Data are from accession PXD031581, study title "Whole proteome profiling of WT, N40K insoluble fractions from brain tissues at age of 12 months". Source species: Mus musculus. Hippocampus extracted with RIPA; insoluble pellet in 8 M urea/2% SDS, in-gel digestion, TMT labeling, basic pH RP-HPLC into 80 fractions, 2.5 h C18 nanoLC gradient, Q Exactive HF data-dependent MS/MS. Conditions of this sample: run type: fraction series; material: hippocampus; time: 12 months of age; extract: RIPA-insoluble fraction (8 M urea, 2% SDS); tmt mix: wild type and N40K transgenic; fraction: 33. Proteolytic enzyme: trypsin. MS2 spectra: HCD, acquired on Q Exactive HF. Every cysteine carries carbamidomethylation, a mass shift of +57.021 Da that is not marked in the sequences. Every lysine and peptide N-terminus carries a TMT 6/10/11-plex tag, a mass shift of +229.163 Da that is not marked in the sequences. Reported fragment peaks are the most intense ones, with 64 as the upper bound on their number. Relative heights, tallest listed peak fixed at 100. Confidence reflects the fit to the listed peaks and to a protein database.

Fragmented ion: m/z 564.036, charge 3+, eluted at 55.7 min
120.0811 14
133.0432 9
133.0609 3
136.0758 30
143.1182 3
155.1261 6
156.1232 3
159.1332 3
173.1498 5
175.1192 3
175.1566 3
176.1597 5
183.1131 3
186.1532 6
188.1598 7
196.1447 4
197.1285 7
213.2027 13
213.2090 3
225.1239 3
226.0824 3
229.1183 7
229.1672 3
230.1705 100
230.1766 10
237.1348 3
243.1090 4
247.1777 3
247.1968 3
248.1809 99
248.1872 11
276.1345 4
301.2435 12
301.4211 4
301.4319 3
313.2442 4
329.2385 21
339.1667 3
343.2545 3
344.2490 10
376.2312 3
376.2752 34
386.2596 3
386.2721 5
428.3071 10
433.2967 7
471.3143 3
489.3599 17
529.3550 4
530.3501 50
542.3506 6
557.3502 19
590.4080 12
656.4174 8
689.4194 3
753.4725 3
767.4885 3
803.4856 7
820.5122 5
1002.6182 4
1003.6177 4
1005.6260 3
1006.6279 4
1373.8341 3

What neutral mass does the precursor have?
From (m/z − 1.00728) × 3 we get 1689.086 Da.

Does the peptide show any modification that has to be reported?
No, nothing to report.

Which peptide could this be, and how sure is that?
VVEVFKPGK - 0.99

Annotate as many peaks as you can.
120.0811 [immonium F]; 230.1705 [intact tag]; 301.2435 [a1]; 329.2385 [b1]; 376.2752 [y1]; 428.3071 [b2]; 433.2967 [y2]; 529.3550 [a3]; 530.3501 [y3]; 557.3502 [b3]; 656.4174 [b4]; 803.4856 [b5]

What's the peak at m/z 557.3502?
m/z 557.3502 = b3; the first 3 residues (VVE), charge 1+.

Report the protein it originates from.
S-adenosylmethionine decarboxylase proenzyme 1 (Amd1, P0DMN7), residues 271 to 279 (shared; other genes: 1).

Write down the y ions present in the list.
y1, y2 and y3.

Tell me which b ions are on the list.
b1, b2, b3, b4 and b5.